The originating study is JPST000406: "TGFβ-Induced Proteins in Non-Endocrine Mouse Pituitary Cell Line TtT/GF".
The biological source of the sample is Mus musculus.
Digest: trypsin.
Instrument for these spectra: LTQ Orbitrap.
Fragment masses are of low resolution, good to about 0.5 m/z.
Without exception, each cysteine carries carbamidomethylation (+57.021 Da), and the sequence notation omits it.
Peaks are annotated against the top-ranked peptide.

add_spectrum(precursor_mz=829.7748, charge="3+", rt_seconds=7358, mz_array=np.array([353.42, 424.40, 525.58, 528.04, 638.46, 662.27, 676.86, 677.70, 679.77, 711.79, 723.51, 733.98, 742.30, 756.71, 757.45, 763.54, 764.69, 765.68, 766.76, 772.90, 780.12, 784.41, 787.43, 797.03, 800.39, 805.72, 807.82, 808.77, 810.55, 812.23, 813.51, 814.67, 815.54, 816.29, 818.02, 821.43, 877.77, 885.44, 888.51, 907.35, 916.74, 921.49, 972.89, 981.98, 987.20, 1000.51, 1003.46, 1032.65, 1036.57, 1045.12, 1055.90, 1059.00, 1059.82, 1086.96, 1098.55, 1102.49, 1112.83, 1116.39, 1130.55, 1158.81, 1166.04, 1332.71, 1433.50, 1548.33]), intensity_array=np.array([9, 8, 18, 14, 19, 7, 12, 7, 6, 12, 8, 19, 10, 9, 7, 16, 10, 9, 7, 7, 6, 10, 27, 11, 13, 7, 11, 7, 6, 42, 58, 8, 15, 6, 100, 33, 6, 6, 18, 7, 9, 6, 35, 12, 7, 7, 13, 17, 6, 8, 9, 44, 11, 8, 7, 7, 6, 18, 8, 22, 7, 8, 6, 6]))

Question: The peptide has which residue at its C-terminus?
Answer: Lysine (K).

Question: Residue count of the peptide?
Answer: 24 residues long.

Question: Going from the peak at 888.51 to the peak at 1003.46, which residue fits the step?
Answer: It works out to 114.95, which fits aspartate (D) (residue mass 115.03).

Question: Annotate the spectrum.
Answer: y3 at 353.42, y4 at 424.40, y5 at 525.58, y10^2 at 528.04, y6 at 638.46, b7 at 662.27, y14-18^2 at 733.98, b8-18 at 757.45, y15^2 at 800.39, b9 at 888.51, b18-18^2 at 916.74, y9-18 at 921.49, b19-18^2 at 972.89, b19^2 at 981.98, y18^2 at 987.20, b10 at 1003.46, b20^2 at 1032.65, y10-18 at 1036.57, b21-18^2 at 1059.00, b11-18 at 1098.55, b22-18^2 at 1102.49, b13 at 1332.71

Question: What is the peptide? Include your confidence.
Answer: LGSAADFLLDISETDLSTLTASIK[+6.0201]
P(correct): 0.99

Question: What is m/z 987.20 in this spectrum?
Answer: Ion y18^2 is the peak at m/z 987.20: the last 18 residues (FLLDISETDLSTLTASIK), charge 2+.

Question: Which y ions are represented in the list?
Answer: y3, y4, y5, y6, y10, y15 and y18.

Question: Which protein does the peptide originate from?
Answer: Filamin-B (Flnb, Q80X90), residues 1920 to 1943.

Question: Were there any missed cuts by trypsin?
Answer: Missed sites: 0.